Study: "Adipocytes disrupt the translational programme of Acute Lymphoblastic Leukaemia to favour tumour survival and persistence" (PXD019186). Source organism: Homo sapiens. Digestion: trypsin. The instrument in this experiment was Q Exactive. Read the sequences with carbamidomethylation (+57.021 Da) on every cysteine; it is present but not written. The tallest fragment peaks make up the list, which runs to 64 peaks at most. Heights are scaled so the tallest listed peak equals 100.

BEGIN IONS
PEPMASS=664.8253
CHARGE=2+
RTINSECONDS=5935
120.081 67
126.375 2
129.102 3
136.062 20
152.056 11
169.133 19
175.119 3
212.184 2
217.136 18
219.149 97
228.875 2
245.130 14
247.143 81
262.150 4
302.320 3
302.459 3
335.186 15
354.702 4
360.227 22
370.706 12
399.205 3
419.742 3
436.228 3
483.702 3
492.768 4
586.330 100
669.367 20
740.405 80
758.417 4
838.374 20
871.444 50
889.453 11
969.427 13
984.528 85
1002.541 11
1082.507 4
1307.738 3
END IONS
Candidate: FVLMAT[+79.9663]PNLSR
Reliability: confident, 99%
Not ruled out: none found
Modifications: phosphorylation on T6 | Elemental formula: C56H94N15O18PS | Intensity explained: 87% | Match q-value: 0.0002 | Organism: Homo sapiens
Ion assignments: 120.081 is imm F | 175.119 is y1 | 217.136 is LM-CO internal | 219.149 is a2 | 245.130 is LM internal | 247.143 is b2 | 262.150 is y2 | 335.186 is y6-H3PO4++ | 360.227 is b3 | 370.706 is y7-H3PO4++ | 436.228 is y8-H3PO4++ | 492.768 is y9-H3PO4++ | 586.330 is y5 | 669.367 is y6-H3PO4 | 740.405 is y7-H3PO4 | 838.374 is y7 | 871.444 is y8-H3PO4 | 969.427 is y8 | 984.528 is y9-H3PO4 | 1082.507 is y9